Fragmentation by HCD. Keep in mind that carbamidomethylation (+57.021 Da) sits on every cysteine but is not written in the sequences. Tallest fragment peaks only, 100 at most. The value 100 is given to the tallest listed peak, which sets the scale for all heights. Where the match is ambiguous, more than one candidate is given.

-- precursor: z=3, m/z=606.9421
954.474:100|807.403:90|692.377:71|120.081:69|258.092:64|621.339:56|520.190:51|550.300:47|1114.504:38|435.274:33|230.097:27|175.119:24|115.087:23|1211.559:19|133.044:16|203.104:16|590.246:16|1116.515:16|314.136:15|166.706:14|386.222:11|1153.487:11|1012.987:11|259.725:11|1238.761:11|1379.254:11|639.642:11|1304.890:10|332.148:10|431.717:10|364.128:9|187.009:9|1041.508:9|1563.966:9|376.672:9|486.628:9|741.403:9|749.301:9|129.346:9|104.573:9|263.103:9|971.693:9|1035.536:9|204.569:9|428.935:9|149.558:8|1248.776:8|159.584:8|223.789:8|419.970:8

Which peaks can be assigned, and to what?
175.119 = y1 +R, 435.274 = y3 +FI, 550.300 = y4 +D, 621.339 = y5 +A, 692.377 = y6 +A, 807.403 = y7 +D, 954.474 = y8 +F, 1114.504 = y9 +C, 1211.559 = y10 +P, 203.104 = b2 +TT, 332.148 = b3 +E, 314.136 = b3-H2O, 590.246 = b5-H2O, 230.097 = PC-CO internal, 258.092 = PC internal, 263.103 = FD internal, 520.190 = PCFD internal, 120.081 = imm. F, 133.044 = imm. C(cam)

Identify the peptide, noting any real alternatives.
#1 TTEFEPCFDAADFIR, 99%